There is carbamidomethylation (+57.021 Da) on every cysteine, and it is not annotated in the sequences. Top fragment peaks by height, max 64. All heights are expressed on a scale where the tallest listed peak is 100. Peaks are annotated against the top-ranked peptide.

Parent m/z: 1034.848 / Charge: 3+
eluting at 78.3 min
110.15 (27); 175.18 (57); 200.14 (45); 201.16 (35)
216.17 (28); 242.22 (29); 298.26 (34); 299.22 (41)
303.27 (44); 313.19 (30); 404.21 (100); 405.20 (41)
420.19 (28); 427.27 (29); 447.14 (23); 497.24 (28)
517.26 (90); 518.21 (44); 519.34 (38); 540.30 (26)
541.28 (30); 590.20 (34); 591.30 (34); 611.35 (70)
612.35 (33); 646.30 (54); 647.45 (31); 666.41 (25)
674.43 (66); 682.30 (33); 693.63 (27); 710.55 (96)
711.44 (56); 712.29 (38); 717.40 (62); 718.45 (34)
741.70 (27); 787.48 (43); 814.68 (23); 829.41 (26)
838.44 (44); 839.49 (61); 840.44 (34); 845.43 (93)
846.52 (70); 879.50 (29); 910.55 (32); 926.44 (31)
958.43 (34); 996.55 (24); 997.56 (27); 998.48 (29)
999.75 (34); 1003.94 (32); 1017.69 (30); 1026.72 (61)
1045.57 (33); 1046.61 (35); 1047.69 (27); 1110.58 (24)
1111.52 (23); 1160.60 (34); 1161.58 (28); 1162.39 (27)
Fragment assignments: 175.18 y1, 303.27 y2, 404.21 y3, 517.26 y4, 646.30 y5, 717.40 y6, 845.43 y7, 958.43 y8, 1045.57 y9, 1160.60 y10, 298.26 b2, 427.27 b3, 540.30 b4, 611.35 b5, 710.55 b6, 838.44 b7, 420.19 b7^2, 996.55 b9, 1110.58 b10, 814.68 b15^2, 612.35 b5 isotope, 711.44 b6 isotope, 718.45 y6 isotope, 1161.58 y10 isotope
Putative peptide: (ac)-VRELAVQSANSTNSQSDLDSIQAEITQR - very high
Elemental formula: C126H212N40O51
Theoretical neutral mass: 3101.5225 Da
Matched intensity: 45%
Bonds covered: 19 of 27
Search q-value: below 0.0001
Residues the ladder does not order: V1-R2, S8-A9, S11-Q15, S16-L18

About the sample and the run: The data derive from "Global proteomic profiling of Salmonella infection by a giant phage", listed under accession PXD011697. Cells pelleted, boiled in SDS buffer, separated on 12% SDS-PAGE, each lane cut into six slices, reduced (TCEP), alkylated (iodoacetamide), trypsin digested in gel; HPLC-ESI-MS/MS on Orbitrap Fusion Lumos. Sample conditions: organism: Salmonella enterica serovar Typhimurium; material: cells; medium: M9CA medium with glucose. Cleaved with trypsin. Instrument | Orbitrap Fusion Lumos. MS2 resolution: low (0.5 m/z tolerance).